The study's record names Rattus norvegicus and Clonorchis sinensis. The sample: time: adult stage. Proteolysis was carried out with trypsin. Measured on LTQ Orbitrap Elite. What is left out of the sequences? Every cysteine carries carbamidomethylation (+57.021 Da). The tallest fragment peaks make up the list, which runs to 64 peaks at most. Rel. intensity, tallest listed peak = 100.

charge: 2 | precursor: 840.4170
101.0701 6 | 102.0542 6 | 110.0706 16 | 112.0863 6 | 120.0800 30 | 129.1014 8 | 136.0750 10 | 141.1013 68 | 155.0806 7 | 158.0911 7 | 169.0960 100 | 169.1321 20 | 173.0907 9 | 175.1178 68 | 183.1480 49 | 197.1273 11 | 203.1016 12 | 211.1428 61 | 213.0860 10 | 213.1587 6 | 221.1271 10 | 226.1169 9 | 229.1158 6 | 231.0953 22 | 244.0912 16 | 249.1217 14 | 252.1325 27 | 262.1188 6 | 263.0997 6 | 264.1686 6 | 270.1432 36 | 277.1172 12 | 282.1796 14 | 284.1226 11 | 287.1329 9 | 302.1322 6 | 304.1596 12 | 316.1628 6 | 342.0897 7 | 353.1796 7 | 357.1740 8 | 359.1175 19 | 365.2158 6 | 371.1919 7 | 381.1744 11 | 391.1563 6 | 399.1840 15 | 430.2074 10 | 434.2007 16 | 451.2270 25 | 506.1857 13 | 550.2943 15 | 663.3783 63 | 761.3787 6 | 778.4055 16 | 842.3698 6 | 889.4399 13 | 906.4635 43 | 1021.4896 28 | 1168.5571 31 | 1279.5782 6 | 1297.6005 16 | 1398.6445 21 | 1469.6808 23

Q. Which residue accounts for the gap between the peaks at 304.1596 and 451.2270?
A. The spacing of 147.0674 matches phenylalanine (F), whose residue mass is 147.0684.

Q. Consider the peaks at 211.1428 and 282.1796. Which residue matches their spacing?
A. The match is alanine (A): gap 71.0368, residue mass 71.0371.

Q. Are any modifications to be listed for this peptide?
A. None to report.

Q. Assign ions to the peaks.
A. 175.1178: y1 +R | 304.1596: y2 +E | 451.2270: y3 +F | 550.2943: y4 +V | 663.3783: y5 +L | 778.4055: y6 +D | 906.4635: y7 +Q | 1021.4896: y8 +D | 1168.5571: y9 +F | 1297.6005: y10 +E | 1398.6445: y11 +T | 1469.6808: y12 +A | 211.1428: b2 +LP | 282.1796: b3 +A | 158.0911: y1-NH3 | 287.1329: y2-NH3 | 434.2007: y3-NH3 | 761.3787: y6-NH3 | 889.4399: y7-NH3 | 1279.5782: y10-H2O | 264.1686: b3-H2O | 365.2158: b4-H2O | 183.1480: a2 | 141.1013: int(PA-CO) | 155.0806: int(AT-H2O) | 169.0960: int(PA) | 173.0907: int(AT) | 203.1016: int(TE-CO) | 213.0860: int(TE-H2O) | 213.1587: int(LV) | 229.1158: int(DL) | 231.0953: int(TE) | 244.0912: int(DQ) | 249.1217: int(EF-CO) | 252.1325: int(PAT-H2O) | 263.0997: int(FD) | 270.1432: int(PAT) | 277.1172: int(EF) | 284.1226: int(ATE-H2O) | 302.1322: int(ATE) | 357.1740: int(QDL) | 359.1175: int(DQD) | 391.1563: int(FDQ) | 399.1840: int(PATE) | 506.1857: int(FDQD) | 101.0701: imm Q | 102.0542: imm E | 112.0863: imm R-NH3 | 120.0800: imm F

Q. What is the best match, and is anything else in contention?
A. LPATEFDQDLVFER
Assignment confidence: 0.99
Alternative assignments: -

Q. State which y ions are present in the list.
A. y1, y2, y3, y4, y5, y6, y7, y8, y9, y10, y11 and y12.

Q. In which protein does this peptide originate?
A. Ig-like domain-containing protein (CSKR_107278, A0A8T1M2Y2, Clonorchis sinensis), residues 447 to 460; number of other genes with the same peptide: 1.

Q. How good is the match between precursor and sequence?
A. The calculated value is m/z 840.4174, and the resulting error is -0.5 ppm.

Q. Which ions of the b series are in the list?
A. b2 and b3.